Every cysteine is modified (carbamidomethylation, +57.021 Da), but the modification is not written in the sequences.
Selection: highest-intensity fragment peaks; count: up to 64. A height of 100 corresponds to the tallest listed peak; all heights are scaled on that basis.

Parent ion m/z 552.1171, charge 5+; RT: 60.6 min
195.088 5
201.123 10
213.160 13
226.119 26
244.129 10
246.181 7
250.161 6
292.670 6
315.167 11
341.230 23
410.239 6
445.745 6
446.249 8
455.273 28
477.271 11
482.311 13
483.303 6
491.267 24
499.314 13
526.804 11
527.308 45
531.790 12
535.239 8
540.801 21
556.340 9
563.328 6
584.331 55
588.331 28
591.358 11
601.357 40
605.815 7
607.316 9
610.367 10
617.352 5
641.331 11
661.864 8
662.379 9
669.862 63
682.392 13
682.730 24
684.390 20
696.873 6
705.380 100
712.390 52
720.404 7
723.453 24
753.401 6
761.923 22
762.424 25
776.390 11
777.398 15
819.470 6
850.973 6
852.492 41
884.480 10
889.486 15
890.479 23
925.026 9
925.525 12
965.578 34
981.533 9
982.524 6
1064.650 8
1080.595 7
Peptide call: RLAWGQPVGLRHTGYVIELQHVVK (prob. 99%)
Calculated mass: 2755.5398 Da | Error: +3.4 ppm | Cleavages seen: 13 of 23 | Protein: Glutamine--tRNA ligase (QARS1, P47897) | Location: 629-652 | Stretches of unproven order: R1-A3, P7-V8, G9-R11, H12-Y15, H21-V22, V23-K24
Fragment matches: 246.181 y2 | 292.670 b5^2 | 341.230 b3 | 446.249 b8-NH3^2 | 482.311 y4 | 499.314 a4 | 527.308 b4 | 556.340 a5 | 584.331 b5 | 610.367 y5 | 682.392 y18^3 | 682.730 y18^3 M+1 | 684.390 y12-H2O^2 | 712.390 b6 | 723.453 y6 | 761.923 y13^2 | 762.424 y13^2 M+1 | 852.492 y7 | 925.026 y16^2 | 925.525 y16^2 M+1 | 965.578 y8 | 1064.650 y9

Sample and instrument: organism=Homo sapiens. The peptides result from digestion with trypsin. Fragmentation technique: HCD.